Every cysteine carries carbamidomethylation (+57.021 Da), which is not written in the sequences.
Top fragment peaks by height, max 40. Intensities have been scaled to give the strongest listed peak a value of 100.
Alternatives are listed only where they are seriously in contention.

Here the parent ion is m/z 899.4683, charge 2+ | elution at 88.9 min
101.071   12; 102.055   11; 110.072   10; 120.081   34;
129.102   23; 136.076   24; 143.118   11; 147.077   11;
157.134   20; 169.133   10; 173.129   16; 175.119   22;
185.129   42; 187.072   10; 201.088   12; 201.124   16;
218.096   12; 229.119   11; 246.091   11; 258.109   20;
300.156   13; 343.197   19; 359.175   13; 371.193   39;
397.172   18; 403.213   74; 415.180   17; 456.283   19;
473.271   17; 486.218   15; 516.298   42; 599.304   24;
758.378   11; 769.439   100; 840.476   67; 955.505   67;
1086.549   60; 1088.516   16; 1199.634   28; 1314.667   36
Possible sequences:
#1 IAEGLDLMDAPGVLPMR 99%
Modified residues: none; Chemical formula: C78H132N20O24S2; Matched intensity: 73%; Source protein: G domain-containing protein (AXG93_4537s1060, A0A176VRM2); Residues: 264-280; Protein's organism: Marchantia polymorpha; Observed mass: 1796.922 Da
Identified fragments: 102.06 is immonium E, 157.13 is a2, 175.12 is y1, 185.13 is b2, 187.07 is internal EG, 201.09 is internal AE, 201.12 is internal LD-CO, 229.12 is internal LD, 258.11 is internal AEG, 300.16 is internal EGL, 343.20 is a4, 371.19 is b4, 403.21 is y3, 415.18 is internal EGLD, 516.30 is y4, 599.30 is b6, 769.44 is y7, 840.48 is y8, 955.51 is y9, 1086.55 is y10, 1199.63 is y11, 1314.67 is y12

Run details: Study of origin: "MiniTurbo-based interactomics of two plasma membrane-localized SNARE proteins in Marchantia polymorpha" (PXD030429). Sample species: Marchantia polymorpha. Proteins were digested with trypsin. Mass spectrometer Q Exactive, fragmentation HCD.